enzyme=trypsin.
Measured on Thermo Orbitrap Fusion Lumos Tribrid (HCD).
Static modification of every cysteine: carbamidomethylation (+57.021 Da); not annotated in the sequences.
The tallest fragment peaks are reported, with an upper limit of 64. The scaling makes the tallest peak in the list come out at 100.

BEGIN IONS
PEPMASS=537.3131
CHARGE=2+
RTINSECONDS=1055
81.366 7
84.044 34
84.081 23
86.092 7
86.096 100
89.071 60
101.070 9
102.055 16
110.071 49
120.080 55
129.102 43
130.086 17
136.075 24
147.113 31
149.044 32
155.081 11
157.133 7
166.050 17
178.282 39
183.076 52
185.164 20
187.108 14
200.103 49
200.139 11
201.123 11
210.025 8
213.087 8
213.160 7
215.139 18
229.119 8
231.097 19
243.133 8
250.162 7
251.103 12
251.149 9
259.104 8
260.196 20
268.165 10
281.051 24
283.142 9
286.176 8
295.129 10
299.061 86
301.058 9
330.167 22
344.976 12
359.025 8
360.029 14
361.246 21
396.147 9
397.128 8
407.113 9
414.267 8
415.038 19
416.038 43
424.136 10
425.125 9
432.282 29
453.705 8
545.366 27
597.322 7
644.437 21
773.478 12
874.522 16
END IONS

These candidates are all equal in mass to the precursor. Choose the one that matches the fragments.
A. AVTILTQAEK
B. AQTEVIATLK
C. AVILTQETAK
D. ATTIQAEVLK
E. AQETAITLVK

Answer: B

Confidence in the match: high
Fragment annotation: {"y1 +K": 147.113, "y2 +L": 260.196, "y3 +T": 361.246, "y4 +A": 432.282, "y5 +I": 545.366, "y6 +V": 644.437, "y7 +E": 773.478, "y8 +T": 874.522, "b2 +AQ": 200.103, "y1-H2O": 129.102, "y1-NH3": 130.086, "y4-H2O": 414.267, "b2-NH3": 183.076, "b3-H2O": 283.142, "internal IAT-H2O": 268.165, "internal IAT": 286.176, "internal TEV": 330.167, "E-H2O immonium": 84.044, "K-NH3 immonium": 84.081, "L/I immonium": 86.096, "Q immonium": 101.070, "E immonium": 102.055}